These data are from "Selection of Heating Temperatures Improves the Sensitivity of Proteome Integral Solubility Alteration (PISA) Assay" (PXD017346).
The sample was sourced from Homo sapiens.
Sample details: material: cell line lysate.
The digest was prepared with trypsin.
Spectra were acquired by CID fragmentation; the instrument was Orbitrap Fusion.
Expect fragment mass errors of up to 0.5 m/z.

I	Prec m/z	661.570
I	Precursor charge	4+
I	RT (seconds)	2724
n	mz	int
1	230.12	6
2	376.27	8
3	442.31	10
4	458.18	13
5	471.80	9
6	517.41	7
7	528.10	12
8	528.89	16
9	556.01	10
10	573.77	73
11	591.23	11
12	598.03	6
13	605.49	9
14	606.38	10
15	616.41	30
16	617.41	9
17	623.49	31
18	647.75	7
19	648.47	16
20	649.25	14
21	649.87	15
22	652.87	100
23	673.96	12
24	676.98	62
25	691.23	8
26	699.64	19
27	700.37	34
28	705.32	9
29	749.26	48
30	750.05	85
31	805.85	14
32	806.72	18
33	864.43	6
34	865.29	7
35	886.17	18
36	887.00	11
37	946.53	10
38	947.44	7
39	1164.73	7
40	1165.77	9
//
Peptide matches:
- (tmt)-LVSSPC(cam)C(cam)IVTST(-h2o)YGWTANMER, doubtful
- (tmt)-LVSSPC(cam)C(cam)IVTSTYGWT(-h2o)ANMER, doubtful
- (tmt)-LVSSPC(cam)C(cam)IVTS(-h2o)TYGWTANMER, doubtful
- (tmt)-LVSSPC(cam)C(cam)IVTSTYGWTANME(-h2o)R, doubtful
Localization is not certain.
Taxon: Homo sapiens
Measured neutral mass: 2642.251 Da
Interpreted peaks for the leading candidate: {"b2": 442.31, "b7(2+)": 517.41, "b8(2+)": 573.77, "b4": 616.41, "b4 M+1": 617.41, "b9(2+)": 623.49, "b10(2+)": 673.96, "y12(2+)": 699.64, "y13(2+)": 749.26, "y14(2+)": 805.85, "y15(2+)": 886.17, "y8-H2O": 946.53}